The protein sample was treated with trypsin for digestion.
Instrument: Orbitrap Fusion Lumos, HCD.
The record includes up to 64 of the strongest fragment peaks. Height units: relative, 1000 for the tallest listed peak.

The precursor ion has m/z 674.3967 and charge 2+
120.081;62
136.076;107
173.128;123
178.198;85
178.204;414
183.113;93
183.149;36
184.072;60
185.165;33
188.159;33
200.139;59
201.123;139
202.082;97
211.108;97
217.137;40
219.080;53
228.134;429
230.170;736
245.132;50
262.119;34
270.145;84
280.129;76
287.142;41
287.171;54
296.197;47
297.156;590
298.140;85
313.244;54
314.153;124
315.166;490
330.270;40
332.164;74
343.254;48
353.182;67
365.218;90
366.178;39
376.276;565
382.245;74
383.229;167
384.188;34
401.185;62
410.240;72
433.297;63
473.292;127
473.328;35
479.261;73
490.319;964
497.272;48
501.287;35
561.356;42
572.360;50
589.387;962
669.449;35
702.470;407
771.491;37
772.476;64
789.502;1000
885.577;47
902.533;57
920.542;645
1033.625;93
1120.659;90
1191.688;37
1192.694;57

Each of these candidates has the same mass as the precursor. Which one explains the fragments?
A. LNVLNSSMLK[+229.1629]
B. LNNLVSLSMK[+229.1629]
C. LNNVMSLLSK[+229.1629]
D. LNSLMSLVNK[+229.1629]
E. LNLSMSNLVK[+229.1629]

Selected: D, LNSLMSLVNK[+229.1629].

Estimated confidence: firm
Interpreted peaks: 173.128 = internal SL-CO, 183.113 = internal SL-H2O, 184.072 = internal NS-H2O, 200.139 = a2, 201.123 = internal SL, 202.082 = internal NS, 211.108 = b2-NH3, 217.137 = internal LM-CO, 219.080 = internal MS, 228.134 = b2, 230.170 = tag ion, 245.132 = internal LM, 287.171 = a3, 297.156 = b3-H2O, 298.140 = b3-NH3, 314.153 = internal SLM-H2O, 315.166 = b3, 332.164 = internal SLM, 376.276 = y1, 410.240 = b4-H2O, 473.292 = y2-NH3, 490.319 = y2, 572.360 = y3-NH3, 589.387 = y3, 702.470 = y4, 771.491 = y5-H2O, 772.476 = y5-NH3, 789.502 = y5, 902.533 = y6-H2O, 920.542 = y6, 1033.625 = y7, 1120.659 = y8